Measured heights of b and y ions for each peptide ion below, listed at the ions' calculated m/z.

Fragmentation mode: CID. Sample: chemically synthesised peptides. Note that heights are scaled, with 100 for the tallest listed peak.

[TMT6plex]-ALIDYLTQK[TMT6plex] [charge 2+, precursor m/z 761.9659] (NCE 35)
301.207 17 b1+
376.276 18 y1+
414.291 31 b2+
504.334 11 y2+
527.375 24 b3+
605.382 29 y3+
642.402 100 b4+
718.466 20 y4+
805.466 21 b5+
881.529 76 y5+
918.550 20 b6+
996.556 36 y6+
1019.597 8 b7+
1109.640 20 y7+
1147.656 6 b8+
1222.724 13 y8+

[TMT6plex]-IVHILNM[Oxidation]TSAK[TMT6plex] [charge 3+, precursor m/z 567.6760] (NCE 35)
290.194 21 b3++
343.254 4 b1+
346.736 30 b4++
376.276 24 y1+
391.718 3 y5++
403.279 11 b5++
442.323 11 b2+
447.313 33 y2+
448.739 17 y6++
460.300 51 b6++
505.281 6 y7++
533.818 23 b7++
534.345 100 y3+
579.382 38 b3+
584.341 5 b8++
627.858 2 b9++
630.353 2 y9++
635.393 42 y4+
663.376 7 b10++
679.887 1 y10++
692.466 23 b4+
782.428 9 y5+
805.550 21 b5+
896.471 9 y6+
919.593 3 b6+
1009.555 2 y7+

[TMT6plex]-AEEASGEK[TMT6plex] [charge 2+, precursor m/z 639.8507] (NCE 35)
301.207 10 b1+
325.190 1 y4++
360.708 1 y5++
376.276 24 y1+
425.229 1 y6++
430.250 25 b2+
505.318 8 y2+
559.292 25 b3+
562.340 23 y3+
630.330 100 b4+
649.372 17 y4+
717.362 14 b5+
720.409 26 y5+
774.383 5 b6+
849.452 24 y6+
903.426 22 b7+
978.494 17 y7+

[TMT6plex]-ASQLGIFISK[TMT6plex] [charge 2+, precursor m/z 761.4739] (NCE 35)
301.207 5 b1+
376.276 33 y1+
388.239 8 b2+
463.308 60 y2+
516.298 55 b3+
576.392 41 y3+
629.382 60 b4+
686.403 47 b5+
723.460 100 y4+
799.488 69 b6+
836.544 21 y5+
893.566 97 y6+
946.556 70 b7+
1006.650 52 y7+
1059.640 43 b8+
1134.708 13 y8+
1146.672 25 b9+
1221.740 35 y9+

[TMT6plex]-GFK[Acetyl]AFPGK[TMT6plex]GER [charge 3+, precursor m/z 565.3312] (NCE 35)
175.119 9 y1+
287.192 3 b1+
302.686 11 b3++
304.162 1 y2+
338.205 4 b4++
359.724 2 y4++
361.183 3 y3+
388.235 2 y5++
434.260 5 b2+
436.761 33 y6++
510.295 10 y7++
545.814 13 y8++
604.366 16 b3+
630.867 11 y9++
667.405 10 b8++
675.403 42 b4+
695.916 8 b9++
704.401 10 y10++
718.441 2 y4+
760.437 100 b10++
775.462 3 y5+
822.471 20 b5+
872.515 16 y6+
976.545 1 b7+
1019.584 3 y7+
1090.621 2 y8+

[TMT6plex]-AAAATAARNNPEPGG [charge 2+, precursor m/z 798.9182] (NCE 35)
230.114 3 y3+
301.207 6 b1+
372.244 7 b2+
443.282 8 b3+
456.209 1 y5+
457.274 2 b8++
514.319 9 b4+
571.317 7 b10++
615.366 4 b5+
619.844 4 b11++
684.295 100 y7+
686.403 5 b6+
732.891 4 b13++
757.441 4 b7+
761.402 5 b14++
840.396 3 y8+
911.433 5 y9+
913.542 2 b8+
982.470 6 y10+
1027.585 2 b9+
1083.518 9 y11+
1141.628 6 b10+
1154.555 8 y12+
1225.592 7 y13+
1296.629 8 y14+
1367.723 11 b12+

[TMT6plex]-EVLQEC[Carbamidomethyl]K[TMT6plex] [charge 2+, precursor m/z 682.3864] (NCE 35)
359.213 84 b1+
376.276 32 y1+
453.749 3 y5++
458.281 80 b2+
536.306 100 y2+
571.365 69 b3+
665.349 73 y3+
699.424 43 b4+
793.408 63 y4+
828.466 68 b5+
906.492 100 y5+
988.497 19 b6+
1005.560 82 y6+

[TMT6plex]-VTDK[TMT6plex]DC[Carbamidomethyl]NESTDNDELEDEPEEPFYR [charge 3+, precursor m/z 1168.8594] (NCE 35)
430.286 2 b2+
451.789 2 b4++
509.303 32 b5++
545.313 26 b3+
582.303 35 y4+
589.318 1 b6++
646.339 7 b7++
710.861 14 b8++
711.346 24 y5+
712.322 8 y11++
754.377 5 b9++
804.901 3 b10++
840.389 4 y6+
862.414 78 b11++
902.571 2 b4+
919.436 8 b12++
937.441 58 y7+
976.949 38 b13++
999.416 1 y16++
1017.598 15 b5+
1041.470 33 b14++
1066.484 56 y8+
1098.012 19 b15++
1107.453 1 y18++
1181.511 10 y9+
1220.047 100 b17++
1284.568 57 b18++
1291.672 3 b7+
1310.554 12 y10+
1397.616 19 b20++
1420.714 5 b8+
1423.638 11 y11+
1462.137 36 b21++
1480.632 29 y22++
1507.746 2 b9+
1510.664 1 b22++
1538.146 1 y23++
1552.680 20 y12+
1584.198 2 b23++
1588.670 8 y24++
1665.730 6 b24++
1667.707 7 y13+
1723.821 4 b11+
1781.750 16 y14+
1896.777 3 y15+
1952.891 1 b13+
1997.825 2 y16+

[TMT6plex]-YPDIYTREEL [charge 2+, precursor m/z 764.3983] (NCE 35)
393.234 39 b1+
490.286 1 b2+
546.288 2 y4+
568.285 1 y9++
569.808 14 b7++
605.313 90 b3+
634.330 13 b8++
647.336 4 y5+
698.851 40 b9++
718.397 13 b4+
810.399 12 y6+
881.461 14 b5+
923.483 100 y7+
982.508 5 b6+
1038.510 3 y8+
1135.563 91 y9+